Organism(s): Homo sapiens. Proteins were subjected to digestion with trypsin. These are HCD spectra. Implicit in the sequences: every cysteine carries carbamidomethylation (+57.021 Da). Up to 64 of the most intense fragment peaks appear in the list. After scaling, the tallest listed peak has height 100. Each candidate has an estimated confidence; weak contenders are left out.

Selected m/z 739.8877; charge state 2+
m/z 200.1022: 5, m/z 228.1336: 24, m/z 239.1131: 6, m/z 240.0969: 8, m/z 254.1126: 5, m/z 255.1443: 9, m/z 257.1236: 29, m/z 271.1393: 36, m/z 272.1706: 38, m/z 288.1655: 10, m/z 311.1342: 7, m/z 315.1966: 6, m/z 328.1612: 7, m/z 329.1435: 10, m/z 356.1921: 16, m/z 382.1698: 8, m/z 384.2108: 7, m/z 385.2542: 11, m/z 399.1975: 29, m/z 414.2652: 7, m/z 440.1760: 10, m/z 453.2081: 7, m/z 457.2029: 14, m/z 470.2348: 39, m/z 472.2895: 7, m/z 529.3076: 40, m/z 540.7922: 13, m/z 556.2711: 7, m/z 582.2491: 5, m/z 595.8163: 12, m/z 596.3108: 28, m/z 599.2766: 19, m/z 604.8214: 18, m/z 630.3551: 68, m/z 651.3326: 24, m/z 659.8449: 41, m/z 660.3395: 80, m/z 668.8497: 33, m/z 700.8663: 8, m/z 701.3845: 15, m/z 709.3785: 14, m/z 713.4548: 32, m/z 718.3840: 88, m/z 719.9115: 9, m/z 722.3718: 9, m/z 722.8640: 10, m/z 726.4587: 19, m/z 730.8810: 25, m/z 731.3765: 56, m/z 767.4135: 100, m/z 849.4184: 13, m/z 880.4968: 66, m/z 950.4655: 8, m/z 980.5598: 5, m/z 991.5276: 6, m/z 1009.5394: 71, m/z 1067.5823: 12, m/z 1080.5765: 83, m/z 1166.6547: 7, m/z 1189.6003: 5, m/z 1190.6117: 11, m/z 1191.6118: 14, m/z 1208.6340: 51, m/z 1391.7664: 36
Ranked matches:
- [Carbamyl]-VQQAELHTGSLPR (99%)
Chemical formula: C62H103N21O21 | Monoisotopic mass: 1477.7637 Da | Error: -2.0 ppm | Bonds covered: 11 of 12 | Measured neutral mass: 1477.761 Da | Order not shown by the fragments: P12-R13
Explained peaks: 200.1022 QA internal, 239.1131 HT internal, 254.1126 b2-NH3, 255.1443 y2-NH3, 257.1236 QQ internal, 271.1393 b2, 272.1706 y2, 311.1342 QAE-H2O internal, 328.1612 QQA internal, 329.1435 QAE internal, 382.1698 b3-NH3, 384.2108 y7 2+, 385.2542 y3, 399.1975 b3, 453.2081 b4-NH3, 457.2029 QQAE internal, 470.2348 b4, 472.2895 y4, 529.3076 y5, 540.7922 y10 2+, 582.2491 b5-NH3, 595.8163 y11-H2O 2+, 596.3108 y11-NH3 2+, 599.2766 b5, 604.8214 y11 2+, 630.3551 y6, 659.8449 y12-H2O 2+, 660.3395 y12-NH3 2+, 668.8497 y12 2+, 730.8810 precursor-H2O 2+, 731.3765 precursor-NH3 2+, 767.4135 y7, 849.4184 b7, 880.4968 y8, 950.4655 b8, 991.5276 y9-H2O, 1009.5394 y9, 1080.5765 y10, 1189.6003 b11-H2O, 1191.6118 y11-NH3, 1208.6340 y11